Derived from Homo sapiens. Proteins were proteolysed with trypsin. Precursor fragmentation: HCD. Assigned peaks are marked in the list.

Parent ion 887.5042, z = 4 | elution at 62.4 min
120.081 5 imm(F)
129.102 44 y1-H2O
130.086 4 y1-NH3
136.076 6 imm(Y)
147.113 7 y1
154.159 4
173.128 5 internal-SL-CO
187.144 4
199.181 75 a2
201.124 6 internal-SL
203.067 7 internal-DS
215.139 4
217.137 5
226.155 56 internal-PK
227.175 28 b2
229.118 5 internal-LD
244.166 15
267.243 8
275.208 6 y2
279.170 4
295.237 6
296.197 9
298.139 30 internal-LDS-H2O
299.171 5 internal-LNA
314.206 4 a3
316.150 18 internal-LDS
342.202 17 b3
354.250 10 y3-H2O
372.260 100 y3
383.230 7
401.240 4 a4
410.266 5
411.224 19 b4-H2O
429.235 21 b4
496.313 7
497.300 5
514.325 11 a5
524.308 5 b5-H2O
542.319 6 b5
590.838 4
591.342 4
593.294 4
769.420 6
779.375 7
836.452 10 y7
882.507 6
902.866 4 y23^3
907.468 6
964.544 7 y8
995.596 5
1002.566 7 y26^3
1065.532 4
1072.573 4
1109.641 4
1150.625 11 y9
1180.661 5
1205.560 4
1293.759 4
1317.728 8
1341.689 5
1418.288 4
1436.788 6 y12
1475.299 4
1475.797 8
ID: LLDSLPSDTRLVLLNAIYLSAKWKTTFDPKK
Estimated probability: 0.90
Explained intensity: 76%; Cleavages seen: 12 of 30; Protein match: Plasma protease C1 inhibitor (SERPING1, P05155); Position in protein: 277-307; Organism: Homo sapiens